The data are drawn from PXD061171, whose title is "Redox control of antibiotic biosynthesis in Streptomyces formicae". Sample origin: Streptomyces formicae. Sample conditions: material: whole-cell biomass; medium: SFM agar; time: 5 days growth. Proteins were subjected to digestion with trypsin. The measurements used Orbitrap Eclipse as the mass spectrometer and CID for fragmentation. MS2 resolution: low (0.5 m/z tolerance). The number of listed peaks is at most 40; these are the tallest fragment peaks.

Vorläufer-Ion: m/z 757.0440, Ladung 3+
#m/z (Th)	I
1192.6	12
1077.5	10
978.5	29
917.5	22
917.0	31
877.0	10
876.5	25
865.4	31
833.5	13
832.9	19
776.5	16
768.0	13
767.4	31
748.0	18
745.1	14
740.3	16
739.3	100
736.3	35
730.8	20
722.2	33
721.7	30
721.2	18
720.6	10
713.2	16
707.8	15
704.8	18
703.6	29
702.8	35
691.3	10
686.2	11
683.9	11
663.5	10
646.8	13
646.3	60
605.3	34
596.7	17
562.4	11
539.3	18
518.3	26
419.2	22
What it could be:
1. (+304.21)-GTVTLDGEDVLEMSVDER (confidence 99%)
PTMs: a TMTpro tag on the N-terminus
Matched intensity: 52%
Bonds covered: 9 of 17
Measured neutral mass: 2268.110 Da
Order not fixed by the main ion series: G1-V3, D6-V10, D16-R18
Assigned peaks:
419.2  y3
518.3  y4
605.3  y5
736.3  y6
865.4  y7
978.5  y8
562.4  b3
663.5  b4
776.5  b5
646.3  b10²⁺
702.8  b11²⁺
767.4  b12²⁺
832.9  b13²⁺
876.5  b14²⁺
917.0  b15-H2O²⁺
539.3  y9²⁺ or b8²⁺
596.7  y10²⁺ or b9²⁺
1077.5  y9 or b8
1192.6  b9 or y10